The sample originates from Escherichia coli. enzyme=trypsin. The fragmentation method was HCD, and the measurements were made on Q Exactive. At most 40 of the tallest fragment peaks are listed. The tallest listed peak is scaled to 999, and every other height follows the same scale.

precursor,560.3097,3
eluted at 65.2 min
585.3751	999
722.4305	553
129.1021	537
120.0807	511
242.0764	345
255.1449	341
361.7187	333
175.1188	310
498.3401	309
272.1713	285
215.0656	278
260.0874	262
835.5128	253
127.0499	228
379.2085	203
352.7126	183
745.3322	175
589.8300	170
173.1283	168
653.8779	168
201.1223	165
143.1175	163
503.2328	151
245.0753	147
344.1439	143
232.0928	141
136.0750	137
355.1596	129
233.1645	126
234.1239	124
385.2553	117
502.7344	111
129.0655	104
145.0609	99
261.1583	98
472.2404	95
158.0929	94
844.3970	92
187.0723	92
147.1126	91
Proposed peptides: {"(cam)-DSLKDEVLHSLLPR": "70%"}
Measured neutral mass: 1677.907 Da
Peak assignments: 145.0609: a1, 158.0929: y1-NH3, 173.1283: internal SL-CO, 175.1188: y1, 201.1223: internal SL, 232.0928: a2, 242.0764: b2-H2O, 245.0753: internal DE, 255.1449: y2-NH3, 260.0874: b2, 272.1713: y2, 344.1439: internal DEV, 352.7126: y6-H2O^2, 355.1596: b3-H2O, 361.7187: y6^2, 385.2553: y3, 472.2404: internal KDEV, 498.3401: y4, 585.3751: y5, 589.8300: y10^2, 653.8779: y11^2, 722.4305: y6, 745.3322: b6, 835.5128: y7, 844.3970: b7